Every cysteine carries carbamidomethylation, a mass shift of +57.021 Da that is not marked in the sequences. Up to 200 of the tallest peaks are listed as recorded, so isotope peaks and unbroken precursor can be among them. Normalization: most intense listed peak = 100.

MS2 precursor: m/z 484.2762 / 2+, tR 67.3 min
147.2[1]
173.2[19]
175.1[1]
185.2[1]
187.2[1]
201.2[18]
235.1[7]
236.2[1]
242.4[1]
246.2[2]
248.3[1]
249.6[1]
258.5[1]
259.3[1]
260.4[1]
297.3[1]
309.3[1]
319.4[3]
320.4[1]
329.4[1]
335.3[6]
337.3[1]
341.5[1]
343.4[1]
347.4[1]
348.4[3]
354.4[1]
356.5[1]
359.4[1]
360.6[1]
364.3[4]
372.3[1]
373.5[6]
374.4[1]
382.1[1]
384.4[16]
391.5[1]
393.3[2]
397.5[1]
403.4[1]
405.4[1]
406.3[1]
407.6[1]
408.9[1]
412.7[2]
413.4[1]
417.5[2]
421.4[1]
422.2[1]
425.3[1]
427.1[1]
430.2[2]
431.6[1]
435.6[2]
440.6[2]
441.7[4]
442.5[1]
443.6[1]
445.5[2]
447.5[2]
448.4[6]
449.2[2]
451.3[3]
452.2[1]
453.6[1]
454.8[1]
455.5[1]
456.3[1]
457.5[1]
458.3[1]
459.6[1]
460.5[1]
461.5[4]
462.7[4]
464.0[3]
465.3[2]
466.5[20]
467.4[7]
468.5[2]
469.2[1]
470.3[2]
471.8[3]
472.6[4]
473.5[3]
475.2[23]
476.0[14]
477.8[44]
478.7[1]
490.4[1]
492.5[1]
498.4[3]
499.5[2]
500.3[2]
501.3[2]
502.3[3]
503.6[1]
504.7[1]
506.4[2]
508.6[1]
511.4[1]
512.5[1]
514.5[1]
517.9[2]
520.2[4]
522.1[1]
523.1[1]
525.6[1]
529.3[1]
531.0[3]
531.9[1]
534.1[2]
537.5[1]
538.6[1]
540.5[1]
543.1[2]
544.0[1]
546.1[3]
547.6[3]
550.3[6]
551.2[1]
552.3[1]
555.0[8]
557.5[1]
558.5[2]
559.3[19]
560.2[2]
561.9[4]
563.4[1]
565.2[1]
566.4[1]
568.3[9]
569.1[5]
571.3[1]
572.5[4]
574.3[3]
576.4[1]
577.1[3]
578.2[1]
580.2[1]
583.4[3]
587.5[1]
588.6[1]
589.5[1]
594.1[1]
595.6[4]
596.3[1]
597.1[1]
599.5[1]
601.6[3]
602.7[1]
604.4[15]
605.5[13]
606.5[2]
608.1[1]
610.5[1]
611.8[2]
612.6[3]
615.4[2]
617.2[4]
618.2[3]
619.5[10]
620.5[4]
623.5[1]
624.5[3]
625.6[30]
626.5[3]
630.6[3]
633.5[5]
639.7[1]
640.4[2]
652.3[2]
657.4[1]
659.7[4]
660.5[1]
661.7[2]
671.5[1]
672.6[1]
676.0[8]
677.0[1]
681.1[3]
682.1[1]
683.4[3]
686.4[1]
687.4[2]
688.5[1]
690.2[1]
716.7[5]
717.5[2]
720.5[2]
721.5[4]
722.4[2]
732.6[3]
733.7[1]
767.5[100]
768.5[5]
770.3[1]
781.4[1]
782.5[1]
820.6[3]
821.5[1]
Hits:
* SIYGVLSTK [confident, 99%]
Formula: C44H74N10O14; Precursor mass error: -0.8 ppm; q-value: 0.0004; Precursor neutral mass: 966.538 Da
Annotation: 173.2 a2 | 201.2 b2 | 335.3 y3 | 364.3 b3 | 384.4 y7 2+ | 448.4 y4 | 449.2 y4 iso1 | 475.2 precursor-H2O 2+ | 502.3 b5-H2O | 604.4 y6 | 633.5 b6 | 767.5 y7 | 768.5 y7 iso1

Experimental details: The sample material stems from Magallana gigas. Sample conditions: material: gill mitochondria; extract: phosphoprotein-enriched mitochondrial proteins. The sample was digested using trypsin. Fragmentation was carried out by CID. Fragment m/z values are accurate only to about 0.5.